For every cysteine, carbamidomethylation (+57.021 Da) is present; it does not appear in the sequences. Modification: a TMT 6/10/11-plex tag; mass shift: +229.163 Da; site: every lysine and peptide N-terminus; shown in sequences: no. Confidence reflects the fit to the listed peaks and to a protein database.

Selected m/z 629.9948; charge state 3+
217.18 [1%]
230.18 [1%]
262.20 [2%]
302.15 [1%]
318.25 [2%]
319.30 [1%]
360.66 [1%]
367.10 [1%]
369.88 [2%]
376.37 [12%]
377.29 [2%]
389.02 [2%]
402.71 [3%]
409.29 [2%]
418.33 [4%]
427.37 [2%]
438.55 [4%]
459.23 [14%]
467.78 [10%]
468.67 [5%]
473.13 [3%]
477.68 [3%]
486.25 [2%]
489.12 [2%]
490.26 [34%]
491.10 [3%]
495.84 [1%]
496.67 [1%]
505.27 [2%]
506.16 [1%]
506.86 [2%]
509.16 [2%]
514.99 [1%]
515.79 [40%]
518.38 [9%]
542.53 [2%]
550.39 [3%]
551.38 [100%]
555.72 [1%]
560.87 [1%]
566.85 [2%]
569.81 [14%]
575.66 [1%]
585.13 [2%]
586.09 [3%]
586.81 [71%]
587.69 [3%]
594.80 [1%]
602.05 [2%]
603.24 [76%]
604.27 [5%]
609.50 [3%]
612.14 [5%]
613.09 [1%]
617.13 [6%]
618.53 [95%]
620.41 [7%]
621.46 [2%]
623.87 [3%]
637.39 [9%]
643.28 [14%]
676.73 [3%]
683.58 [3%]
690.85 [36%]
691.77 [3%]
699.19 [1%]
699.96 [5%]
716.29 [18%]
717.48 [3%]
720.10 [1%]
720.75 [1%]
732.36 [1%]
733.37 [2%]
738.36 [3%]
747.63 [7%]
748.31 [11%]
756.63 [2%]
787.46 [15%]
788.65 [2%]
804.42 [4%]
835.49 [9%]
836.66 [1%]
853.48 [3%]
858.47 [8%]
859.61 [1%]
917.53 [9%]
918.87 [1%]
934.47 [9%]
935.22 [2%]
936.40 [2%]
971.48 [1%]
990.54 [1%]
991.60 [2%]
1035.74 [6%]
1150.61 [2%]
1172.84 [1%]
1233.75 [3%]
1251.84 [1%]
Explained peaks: y2 at 262.20; b6(2+) at 459.23; b7-H2O(2+) at 506.86; b7(2+) at 515.79; b8(2+) at 551.38; y11-NH3(2+) or y11-H2O(2+) at 569.81; b9(2+) at 586.81; y5 at 603.24; b10(2+) or y12(2+) at 643.28; y6 or b4-NH3 at 716.29; y7 at 787.46; y7 13C at 788.65; b5 at 804.42; y8 at 858.47; y8 13C at 859.61; b6 at 917.53
Top candidate: NMEEALLAALPEDSR, probability 99%
PTMs: only the fixed ones
Molecular formula: C77[13C]4H135N20[15N]O28S
Theoretical neutral mass: 1886.9611 Da
Intensity explained: 49%
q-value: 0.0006
Taxon: Paratrimastix pyriformis
Observed mass: 1886.963 Da

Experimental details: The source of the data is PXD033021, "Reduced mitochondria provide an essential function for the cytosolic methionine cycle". Sample from Paratrimastix pyriformis. The digestion used trypsin. Note that the data were acquired on Orbitrap Fusion with CID fragmentation. Fragment masses are of low resolution, good to about 0.5 m/z.